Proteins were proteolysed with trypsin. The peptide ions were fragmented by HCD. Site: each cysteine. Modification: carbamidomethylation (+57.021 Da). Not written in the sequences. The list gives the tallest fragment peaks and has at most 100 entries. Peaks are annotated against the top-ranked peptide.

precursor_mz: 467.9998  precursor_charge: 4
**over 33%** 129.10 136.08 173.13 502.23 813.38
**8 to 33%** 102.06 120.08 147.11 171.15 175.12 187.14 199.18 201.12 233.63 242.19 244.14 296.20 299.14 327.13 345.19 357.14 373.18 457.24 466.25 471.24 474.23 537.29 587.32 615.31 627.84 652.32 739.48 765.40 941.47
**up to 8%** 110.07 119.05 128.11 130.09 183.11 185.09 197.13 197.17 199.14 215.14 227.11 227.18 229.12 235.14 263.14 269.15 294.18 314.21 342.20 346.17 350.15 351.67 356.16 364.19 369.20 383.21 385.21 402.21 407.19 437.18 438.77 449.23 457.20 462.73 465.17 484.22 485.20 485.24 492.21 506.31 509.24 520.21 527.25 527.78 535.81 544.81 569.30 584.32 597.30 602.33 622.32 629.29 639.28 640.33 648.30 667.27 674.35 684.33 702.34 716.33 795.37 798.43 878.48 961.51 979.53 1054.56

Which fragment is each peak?
  147.11 y1
  294.18 y2
  457.24 y3
  629.29 y5
  716.33 y6
  813.38 y7
  407.19 y7²⁺
  941.47 y8
  471.24 y8²⁺
  1054.56 y9
  527.78 y9²⁺
  584.32 y10²⁺
  627.84 y11²⁺
  244.14 b2
  373.18 b3
  502.23 b4
  615.31 b5
  702.34 b6
  351.67 b6²⁺
  129.10 y1-H2O
  130.09 y1-NH3
  795.37 y7-H2O
  462.73 y8-NH3²⁺
  227.11 b2-NH3
  356.16 b3-NH3
  484.22 b4-H2O
  485.20 b4-NH3
  597.30 b5-H2O
  684.33 b6-H2O
  345.19 a3
  474.23 a4
  587.32 a5
  674.35 a6
  173.13 int(LS-CO)
  183.11 int(LS-H2O)
  185.09 int(PS)
  199.18 int(LL-CO)
  201.12 int(LS)
  227.18 int(LL)
  242.19 int(LK)
  296.20 int(LSL-H2O)
  314.21 int(LSL)
  357.14 int(PSGD)
  520.21 int(PSGDY)
  667.27 int(PSGDYF)
  102.06 immonium E
  120.08 immonium F
  136.08 immonium Y

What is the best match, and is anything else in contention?
RSEELSLLKPSGDYFK [99%]

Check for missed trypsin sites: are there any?
The count is 1, after R1.